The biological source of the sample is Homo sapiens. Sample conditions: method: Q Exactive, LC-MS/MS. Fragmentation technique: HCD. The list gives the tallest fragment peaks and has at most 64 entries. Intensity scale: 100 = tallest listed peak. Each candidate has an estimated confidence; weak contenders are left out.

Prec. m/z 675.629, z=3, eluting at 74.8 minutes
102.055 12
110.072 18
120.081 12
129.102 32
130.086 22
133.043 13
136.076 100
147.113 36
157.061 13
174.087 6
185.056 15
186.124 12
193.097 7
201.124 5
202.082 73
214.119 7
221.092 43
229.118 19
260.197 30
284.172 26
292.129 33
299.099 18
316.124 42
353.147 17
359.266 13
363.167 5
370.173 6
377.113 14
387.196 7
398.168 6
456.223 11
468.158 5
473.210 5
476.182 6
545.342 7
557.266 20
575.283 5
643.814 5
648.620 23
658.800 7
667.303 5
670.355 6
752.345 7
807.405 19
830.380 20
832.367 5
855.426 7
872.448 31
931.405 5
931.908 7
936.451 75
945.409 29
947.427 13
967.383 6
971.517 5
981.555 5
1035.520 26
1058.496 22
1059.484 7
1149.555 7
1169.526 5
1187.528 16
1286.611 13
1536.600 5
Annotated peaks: 147.113 = y1 +K; 284.172 = y2 +H; 456.223 = y4 +GD; 557.266 = y5 +T; 670.355 = y6 +L; 830.380 = y7 +C(cam); 945.409 = y8 +D; 473.210 = y8++; 1058.496 = y9 +I; 1187.528 = y10 +E; 1286.611 = y11 +V; 643.814 = y11++; 931.405 = y17++; 221.092 = b2 +YG; 292.129 = b3 +A; 363.167 = b4 +A; 967.383 = b9; 129.102 = y1-H2O; 130.086 = y1-NH3; 1169.526 = y10-H2O; 193.097 = a2; 201.124 = int. EV-CO; 229.118 = int. EV; 377.113 = int. C(cam)SE; 476.182 = int. C(cam)SEV; 102.055 = Imm-E; 110.072 = Imm-H; 133.043 = Imm-C(cam); 136.076 = Imm-Y; 931.908 = y17++ M+1
Proposed peptide: YGAAC(cam)SEVEIDC(cam)LTGDHK 0.99
PTMs: carbamidomethylation on C5 and carbamidomethylation on C12 | Elemental formula: C83H129N23O32S2 | Theoretical neutral mass: 2023.8615 Da | Share of listed intensity explained: 51% | Cleavages seen: 14 of 17 | Source protein: Aldehyde oxidase (AOX1, Q06278) | Residues: 1164-1181